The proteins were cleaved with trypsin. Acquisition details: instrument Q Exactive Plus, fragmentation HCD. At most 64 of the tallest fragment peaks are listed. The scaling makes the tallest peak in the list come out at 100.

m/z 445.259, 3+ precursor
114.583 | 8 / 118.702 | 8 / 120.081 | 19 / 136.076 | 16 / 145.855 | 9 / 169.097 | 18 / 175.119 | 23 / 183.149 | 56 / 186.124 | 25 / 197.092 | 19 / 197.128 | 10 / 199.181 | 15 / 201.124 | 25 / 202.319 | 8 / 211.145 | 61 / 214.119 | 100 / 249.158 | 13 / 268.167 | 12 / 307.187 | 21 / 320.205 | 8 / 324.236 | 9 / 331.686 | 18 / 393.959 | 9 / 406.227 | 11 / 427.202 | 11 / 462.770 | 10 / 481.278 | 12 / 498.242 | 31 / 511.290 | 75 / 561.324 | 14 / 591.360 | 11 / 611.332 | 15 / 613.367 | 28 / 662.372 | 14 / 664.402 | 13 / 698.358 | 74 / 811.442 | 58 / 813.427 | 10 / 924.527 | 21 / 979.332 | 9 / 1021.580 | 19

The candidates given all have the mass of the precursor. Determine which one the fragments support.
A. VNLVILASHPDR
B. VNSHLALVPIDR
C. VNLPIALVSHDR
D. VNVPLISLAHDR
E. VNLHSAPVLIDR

VNVPLISLAHDR (D).

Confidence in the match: very strong
Peak labels:
m/z 214.119: b2
m/z 511.290: y9++
m/z 698.358: y6
m/z 211.145: internal PL
m/z 811.442: y7
m/z 183.149: internal PL-CO
m/z 498.242: y4
m/z 201.124: internal IS
m/z 186.124: a2
m/z 175.119: y1
m/z 924.527: y8
m/z 1021.580: y9
m/z 197.092: b2-NH3
m/z 611.332: y5
m/z 427.202: y3
m/z 406.227: y7++
m/z 197.128: internal VP
m/z 462.770: y8++